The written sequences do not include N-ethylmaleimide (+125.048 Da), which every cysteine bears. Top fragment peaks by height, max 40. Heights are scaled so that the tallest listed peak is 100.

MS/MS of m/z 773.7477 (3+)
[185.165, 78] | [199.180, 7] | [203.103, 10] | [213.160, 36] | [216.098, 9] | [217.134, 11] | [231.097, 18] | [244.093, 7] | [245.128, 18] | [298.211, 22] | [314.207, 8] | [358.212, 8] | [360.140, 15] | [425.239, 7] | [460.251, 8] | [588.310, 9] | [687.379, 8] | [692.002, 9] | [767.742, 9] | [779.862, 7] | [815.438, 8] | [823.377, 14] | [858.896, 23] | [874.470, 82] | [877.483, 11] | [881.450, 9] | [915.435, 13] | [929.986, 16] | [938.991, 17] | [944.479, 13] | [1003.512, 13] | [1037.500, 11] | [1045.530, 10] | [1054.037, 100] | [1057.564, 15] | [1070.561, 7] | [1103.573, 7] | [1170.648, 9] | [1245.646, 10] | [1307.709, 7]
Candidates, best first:
  LVTEEPELTHLLEQVQNAQK: 99%
Chemical formula: C101H167N27O35
Calculated monoisotopic mass: 2318.2118 Da
Explained intensity: 72%
Cleavages seen: 13 of 19
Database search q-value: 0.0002
Source protein: Signal transducer and transcription activator (Stat92E, Q24151)
Taxon: Drosophila melanogaster
Order taken from the database: P6-T9, N17-K20
Fragment matches:
[185.165, 78] = a2 | [199.180, 7] = ? | [203.103, 10] = internal TE-CO | [213.160, 36] = b2 | [216.098, 9] = ? | [217.134, 11] = ? | [231.097, 18] = internal TE | [244.093, 7] = ? | [245.128, 18] = ? | [298.211, 22] = ? | [314.207, 8] = b3 | [358.212, 8] = ? | [360.140, 15] = internal TEE | [425.239, 7] = b4-H2O | [460.251, 8] = y4 | [588.310, 9] = y5 | [687.379, 8] = y6 | [692.002, 9] = ? | [767.742, 9] = parent-H2O 3+ | [779.862, 7] = ? | [815.438, 8] = y7 | [823.377, 14] = ? | [858.896, 23] = ? | [874.470, 82] = y15 2+ | [877.483, 11] = ? | [881.450, 9] = ? | [915.435, 13] = ? | [929.986, 16] = y16-H2O 2+ | [938.991, 17] = y16 2+ | [944.479, 13] = y8 | [1003.512, 13] = y17 2+ | [1037.500, 11] = ? | [1045.530, 10] = y18-NH3 2+ | [1054.037, 100] = y18 2+ | [1057.564, 15] = y9 | [1070.561, 7] = ? | [1103.573, 7] = y19 2+ | [1170.648, 9] = y10 | [1245.646, 10] = ? | [1307.709, 7] = y11

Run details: Organism(s): Drosophila melanogaster. Experimental condition: strain: S2R+; material: cells; silac mix: Hakai knockdown (heavy) vs lacZ control knockdown (light), forward. Protein digestion was performed with trypsin. The peptide ions were fragmented by HCD; the mass spectrometer was Q Exactive Plus.